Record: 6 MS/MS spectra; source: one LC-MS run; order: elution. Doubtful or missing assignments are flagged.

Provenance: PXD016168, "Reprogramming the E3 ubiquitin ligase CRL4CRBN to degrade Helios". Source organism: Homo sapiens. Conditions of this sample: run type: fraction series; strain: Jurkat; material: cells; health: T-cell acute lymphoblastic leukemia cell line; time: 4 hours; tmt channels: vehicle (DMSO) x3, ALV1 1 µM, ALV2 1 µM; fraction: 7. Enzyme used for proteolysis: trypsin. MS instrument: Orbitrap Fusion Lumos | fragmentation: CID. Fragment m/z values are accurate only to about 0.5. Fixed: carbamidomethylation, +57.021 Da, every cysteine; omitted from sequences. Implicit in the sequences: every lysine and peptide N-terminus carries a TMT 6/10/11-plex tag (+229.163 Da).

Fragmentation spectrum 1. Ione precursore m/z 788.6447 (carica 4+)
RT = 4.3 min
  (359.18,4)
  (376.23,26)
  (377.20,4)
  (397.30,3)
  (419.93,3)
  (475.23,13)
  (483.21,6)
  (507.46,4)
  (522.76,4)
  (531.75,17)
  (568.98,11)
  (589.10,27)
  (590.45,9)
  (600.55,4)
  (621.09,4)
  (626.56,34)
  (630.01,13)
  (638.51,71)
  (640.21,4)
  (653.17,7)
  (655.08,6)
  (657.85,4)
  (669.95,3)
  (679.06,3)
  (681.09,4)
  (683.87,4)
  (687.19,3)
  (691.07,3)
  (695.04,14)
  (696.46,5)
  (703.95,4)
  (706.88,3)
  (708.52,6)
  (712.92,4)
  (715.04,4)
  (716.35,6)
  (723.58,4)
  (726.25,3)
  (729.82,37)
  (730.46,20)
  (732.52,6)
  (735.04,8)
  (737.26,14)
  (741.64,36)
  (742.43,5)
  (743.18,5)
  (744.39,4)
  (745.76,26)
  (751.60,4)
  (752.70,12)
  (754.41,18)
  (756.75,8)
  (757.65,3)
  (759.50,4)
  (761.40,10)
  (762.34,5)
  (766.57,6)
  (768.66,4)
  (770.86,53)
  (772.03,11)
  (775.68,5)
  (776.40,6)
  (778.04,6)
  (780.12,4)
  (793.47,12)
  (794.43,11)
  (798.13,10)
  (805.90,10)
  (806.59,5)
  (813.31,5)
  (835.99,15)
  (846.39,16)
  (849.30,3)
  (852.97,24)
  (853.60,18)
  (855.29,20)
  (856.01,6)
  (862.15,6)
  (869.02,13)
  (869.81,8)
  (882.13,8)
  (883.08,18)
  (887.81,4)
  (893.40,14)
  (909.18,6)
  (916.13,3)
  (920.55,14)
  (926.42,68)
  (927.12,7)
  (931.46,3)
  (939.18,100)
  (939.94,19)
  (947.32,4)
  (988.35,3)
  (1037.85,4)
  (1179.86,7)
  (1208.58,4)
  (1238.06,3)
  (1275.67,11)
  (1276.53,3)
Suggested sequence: LM[+15.9949]YEHNLQRTACNMTYGSFGGVK, probability 0.50; else LMYEHNLQRTACNM[+15.9949]TYGSFGGVK, probability 0.40
Identified fragments, taking the likeliest candidate: 939.18 is b13 2+, 926.42 is b22 3+, 626.56 is b13 3+, 376.23 is y1, 855.29 is b19 3+, 754.41 is a4, 893.40 is b21 3+, 475.23 is y2, 1275.67 is y10, 377.20 is y1 M+1, 1276.53 is y10 M+1

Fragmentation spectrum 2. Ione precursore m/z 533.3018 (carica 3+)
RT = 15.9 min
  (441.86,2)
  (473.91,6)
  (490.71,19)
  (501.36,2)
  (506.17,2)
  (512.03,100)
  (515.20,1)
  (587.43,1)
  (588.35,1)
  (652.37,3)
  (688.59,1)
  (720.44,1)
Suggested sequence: KPM[+15.9949]DM[+15.9949]EK, probability 0.90
Molecular formula: C60[13C]12H123N12[15N]3O20S2; Monoisotopic mass: 1596.8824 Da; Mass error: +0.7 ppm; Bonds covered: 2 of 6
Identified fragments: 473.91 is b4 2+, 652.37 is y3, 506.17 is y6 2+

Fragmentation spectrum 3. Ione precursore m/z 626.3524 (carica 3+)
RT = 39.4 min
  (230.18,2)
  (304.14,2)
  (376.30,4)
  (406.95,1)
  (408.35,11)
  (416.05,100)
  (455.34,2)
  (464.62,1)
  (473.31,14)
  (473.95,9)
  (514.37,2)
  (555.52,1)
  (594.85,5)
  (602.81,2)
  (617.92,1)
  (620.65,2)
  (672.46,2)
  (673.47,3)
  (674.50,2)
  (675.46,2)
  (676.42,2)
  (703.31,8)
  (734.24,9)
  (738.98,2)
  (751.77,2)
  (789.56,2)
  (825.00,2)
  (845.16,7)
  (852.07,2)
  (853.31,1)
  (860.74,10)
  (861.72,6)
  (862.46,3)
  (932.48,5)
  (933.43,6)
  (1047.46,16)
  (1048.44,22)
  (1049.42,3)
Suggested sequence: AGDVNMDDPKK, probability 0.90
Molecular formula: C72[13C]12H140N17[15N]3O25S; Monoisotopic mass: 1876.0333 Da; Mass error: +1.1 ppm; Bonds covered: 4 of 10
Identified fragments: 416.05 is y3 2+, 1047.46 is b8, 473.31 is b3, 703.31 is y8 2+, 932.48 is b7, 376.30 is y1, 455.34 is b3-H2O, 620.65 is prec-H2O 3+

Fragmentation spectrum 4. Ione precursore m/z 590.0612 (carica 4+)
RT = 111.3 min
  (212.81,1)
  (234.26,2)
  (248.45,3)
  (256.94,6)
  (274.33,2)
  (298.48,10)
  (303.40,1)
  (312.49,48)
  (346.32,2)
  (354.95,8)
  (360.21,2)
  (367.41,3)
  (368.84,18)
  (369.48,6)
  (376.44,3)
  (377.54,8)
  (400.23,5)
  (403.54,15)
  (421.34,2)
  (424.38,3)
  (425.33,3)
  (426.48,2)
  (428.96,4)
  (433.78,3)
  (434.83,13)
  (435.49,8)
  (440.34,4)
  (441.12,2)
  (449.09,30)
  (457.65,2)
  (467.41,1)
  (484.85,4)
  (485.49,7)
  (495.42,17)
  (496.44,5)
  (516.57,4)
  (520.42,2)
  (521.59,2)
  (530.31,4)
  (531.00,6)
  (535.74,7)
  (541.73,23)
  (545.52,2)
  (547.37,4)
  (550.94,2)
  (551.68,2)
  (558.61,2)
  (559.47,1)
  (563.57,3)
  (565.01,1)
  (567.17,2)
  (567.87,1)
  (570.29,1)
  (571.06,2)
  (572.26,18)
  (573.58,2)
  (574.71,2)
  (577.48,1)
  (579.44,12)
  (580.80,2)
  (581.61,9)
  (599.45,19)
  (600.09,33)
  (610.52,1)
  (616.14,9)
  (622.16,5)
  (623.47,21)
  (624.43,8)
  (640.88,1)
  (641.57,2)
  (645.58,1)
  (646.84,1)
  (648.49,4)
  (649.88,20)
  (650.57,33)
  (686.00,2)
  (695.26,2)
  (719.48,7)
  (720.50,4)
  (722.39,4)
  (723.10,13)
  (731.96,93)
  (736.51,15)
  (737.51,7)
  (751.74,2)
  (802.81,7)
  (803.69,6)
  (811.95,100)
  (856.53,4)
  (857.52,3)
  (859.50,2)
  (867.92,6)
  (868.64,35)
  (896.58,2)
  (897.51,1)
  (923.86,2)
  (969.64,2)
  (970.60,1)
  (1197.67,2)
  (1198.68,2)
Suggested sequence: HGAQLCYTPMLHAQVFVR, probability 0.99
Molecular formula: C103[13C]4H166N29[15N]O26S2; Monoisotopic mass: 2356.2136 Da; Mass error: +0.9 ppm; Bonds covered: 12 of 17
Identified fragments: 312.49 is b4 2+, 449.09 is b6 2+, 623.47 is b4, 649.88 is y11 2+, 599.45 is y10 2+, 368.84 is b5 2+, 495.42 is b3, 736.51 is b5, 579.44 is y14 3+, 624.43 is b4 M+1, 485.49 is y8 2+, 737.51 is b5 M+1, 496.44 is b3 M+1, 856.53 is y7, 648.49 is y5, 530.31 is b7 2+, 428.96 is y7 2+, 424.38 is b2, 367.41 is b1, 520.42 is y4, 896.58 is b6, 897.51 is b6 M+1

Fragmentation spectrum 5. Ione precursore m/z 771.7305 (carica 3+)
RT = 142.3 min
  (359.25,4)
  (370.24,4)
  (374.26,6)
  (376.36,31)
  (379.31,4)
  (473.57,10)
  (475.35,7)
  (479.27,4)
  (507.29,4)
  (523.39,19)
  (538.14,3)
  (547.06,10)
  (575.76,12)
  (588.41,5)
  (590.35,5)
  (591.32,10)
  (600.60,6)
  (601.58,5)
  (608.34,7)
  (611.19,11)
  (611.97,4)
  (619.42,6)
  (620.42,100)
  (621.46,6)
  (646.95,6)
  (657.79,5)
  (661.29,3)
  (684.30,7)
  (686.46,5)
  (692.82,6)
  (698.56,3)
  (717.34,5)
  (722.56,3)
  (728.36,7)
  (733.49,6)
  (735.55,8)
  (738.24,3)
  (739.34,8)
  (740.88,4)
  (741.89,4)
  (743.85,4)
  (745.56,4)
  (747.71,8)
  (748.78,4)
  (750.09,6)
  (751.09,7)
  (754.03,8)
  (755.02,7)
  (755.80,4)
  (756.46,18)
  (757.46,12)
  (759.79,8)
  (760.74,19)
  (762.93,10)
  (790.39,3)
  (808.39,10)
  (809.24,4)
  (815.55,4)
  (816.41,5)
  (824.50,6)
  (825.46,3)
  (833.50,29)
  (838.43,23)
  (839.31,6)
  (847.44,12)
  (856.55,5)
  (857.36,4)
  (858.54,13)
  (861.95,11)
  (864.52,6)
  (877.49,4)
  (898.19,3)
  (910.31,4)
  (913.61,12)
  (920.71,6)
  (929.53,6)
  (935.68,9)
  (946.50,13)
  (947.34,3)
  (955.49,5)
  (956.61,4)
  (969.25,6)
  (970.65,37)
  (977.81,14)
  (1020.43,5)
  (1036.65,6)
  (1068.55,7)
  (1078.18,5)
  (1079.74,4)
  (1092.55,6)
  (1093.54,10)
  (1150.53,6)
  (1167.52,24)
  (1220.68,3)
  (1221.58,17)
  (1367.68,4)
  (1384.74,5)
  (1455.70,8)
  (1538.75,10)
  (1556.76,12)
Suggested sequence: DMDNQIFGAYATHPFK, probability 0.99
Molecular formula: C100[13C]8H159N23[15N]2O29S; Monoisotopic mass: 2312.1665 Da; Mass error: +1.4 ppm; Bonds covered: 12 of 15
Identified fragments: 620.42 is y3, 376.36 is y1, 833.50 is b5, 838.43 is b13-H2O 2+, 523.39 is y2, 1221.58 is b9, 946.50 is b6, 858.54 is y5, 847.44 is b13 2+, 757.46 is y4, 1556.76 is b12, 575.76 is b8 2+, 611.19 is y9 2+ or b9 2+, 861.95 is y13 2+, 547.06 is y7 2+, 591.32 is b3, 1538.75 is b12-H2O, 1093.54 is b7, 1455.70 is b11, 728.36 is b11 2+, 621.46 is y3 M+1, 1092.55 is y7, 692.82 is b10 2+, 1150.53 is b8, 816.41 is b5-NH3, 1384.74 is b10, 359.25 is y1-NH3, 1220.68 is y9, 947.34 is b6 M+1

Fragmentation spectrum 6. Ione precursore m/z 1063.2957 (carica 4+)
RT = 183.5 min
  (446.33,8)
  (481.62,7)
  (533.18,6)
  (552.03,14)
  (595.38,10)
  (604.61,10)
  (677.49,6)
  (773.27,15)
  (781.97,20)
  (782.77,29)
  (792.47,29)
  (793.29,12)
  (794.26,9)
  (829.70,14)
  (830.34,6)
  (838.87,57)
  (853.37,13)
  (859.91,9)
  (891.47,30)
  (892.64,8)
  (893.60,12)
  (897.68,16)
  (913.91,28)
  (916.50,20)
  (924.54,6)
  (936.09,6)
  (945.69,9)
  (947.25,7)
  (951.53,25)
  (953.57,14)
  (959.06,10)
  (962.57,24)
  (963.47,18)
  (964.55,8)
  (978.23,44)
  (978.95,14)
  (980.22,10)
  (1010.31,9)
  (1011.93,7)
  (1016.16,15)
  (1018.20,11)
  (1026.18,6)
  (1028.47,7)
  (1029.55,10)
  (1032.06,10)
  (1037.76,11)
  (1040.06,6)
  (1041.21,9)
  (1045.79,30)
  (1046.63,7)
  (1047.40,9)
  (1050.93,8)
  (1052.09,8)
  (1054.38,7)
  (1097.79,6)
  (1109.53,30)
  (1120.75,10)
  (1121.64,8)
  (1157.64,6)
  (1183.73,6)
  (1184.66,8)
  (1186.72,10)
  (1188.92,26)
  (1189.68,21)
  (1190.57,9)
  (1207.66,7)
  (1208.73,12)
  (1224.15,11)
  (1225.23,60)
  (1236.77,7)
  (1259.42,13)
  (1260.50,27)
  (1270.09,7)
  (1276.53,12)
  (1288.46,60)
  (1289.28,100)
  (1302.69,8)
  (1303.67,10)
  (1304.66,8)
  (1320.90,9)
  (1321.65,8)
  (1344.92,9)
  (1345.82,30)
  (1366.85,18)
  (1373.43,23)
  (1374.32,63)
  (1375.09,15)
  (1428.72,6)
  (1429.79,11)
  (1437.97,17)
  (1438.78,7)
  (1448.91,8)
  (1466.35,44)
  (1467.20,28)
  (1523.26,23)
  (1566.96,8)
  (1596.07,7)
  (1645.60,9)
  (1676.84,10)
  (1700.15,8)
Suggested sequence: QAFTDVATGSLGQGLGAACGMAYTGKYFDKASYR, probability 0.99
Molecular formula: C180[13C]12H296N45[15N]3O56S2; Monoisotopic mass: 4249.1545 Da; Mass error: -0.2 ppm; Bonds covered: 13 of 33
Identified fragments: 1288.46 is y19 2+, 838.87 is b15 2+, 891.47 is b6, 792.47 is b5, 1188.92 is y16 2+, 951.53 is y6-NH3, 962.57 is b7, 1373.43 is y21 2+, 963.47 is b7 M+1, 897.68 is y11 2+, 853.37 is y5 or y19-H2O 3+, 893.60 is b17-H2O 2+, 793.29 is b5 M+1, 1018.20 is b19 2+, 1224.15 is y17 2+, 1037.76 is b20-H2O 2+, 1120.75 is b9 or y28 3+, 1303.67 is b11-NH3, 1344.92 is y20 2+, 1320.90 is b11, 1302.69 is b11-H2O, 892.64 is b6 M+1, 1304.66 is b11-NH3 M+1, 1207.66 is b10, 677.49 is b4